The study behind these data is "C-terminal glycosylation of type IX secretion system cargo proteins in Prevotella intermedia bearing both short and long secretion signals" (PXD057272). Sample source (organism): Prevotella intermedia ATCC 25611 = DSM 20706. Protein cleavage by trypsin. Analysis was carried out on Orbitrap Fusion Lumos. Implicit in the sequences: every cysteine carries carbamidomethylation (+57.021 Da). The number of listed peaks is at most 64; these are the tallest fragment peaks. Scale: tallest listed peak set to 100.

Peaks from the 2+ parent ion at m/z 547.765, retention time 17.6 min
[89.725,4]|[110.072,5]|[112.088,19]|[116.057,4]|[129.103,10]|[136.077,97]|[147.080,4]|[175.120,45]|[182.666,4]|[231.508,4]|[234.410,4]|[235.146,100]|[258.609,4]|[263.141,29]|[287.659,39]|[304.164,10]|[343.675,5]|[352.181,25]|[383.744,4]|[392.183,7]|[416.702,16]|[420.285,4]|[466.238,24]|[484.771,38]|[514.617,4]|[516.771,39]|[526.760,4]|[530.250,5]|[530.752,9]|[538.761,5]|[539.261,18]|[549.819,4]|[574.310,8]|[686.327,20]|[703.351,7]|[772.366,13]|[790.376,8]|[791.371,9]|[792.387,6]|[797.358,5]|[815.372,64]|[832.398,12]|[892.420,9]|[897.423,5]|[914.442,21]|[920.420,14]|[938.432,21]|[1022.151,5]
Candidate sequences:
#1 YVEENRER [0.99]
Formula: C45H71N15O17 | Monoisotopic mass: 1093.5152 Da | Share of listed intensity explained: 73% | Bonds covered: 6 of 7
Ion assignments:
imm R-NH3	112.088
imm Y	136.077
y1	175.120
a2	235.146
b2	263.141
y4^2	287.659
y2	304.164
y5^2	352.181
b3	392.183
y6^2	416.702
y7^2	466.238
parent-H2O^2	538.761
parent-NH3^2	539.261
y4	574.310
y5-NH3	686.327
y5	703.351
b6	791.371
y6-NH3	815.372
y6	832.398
a7	892.420
y7-NH3	914.442
b7	920.420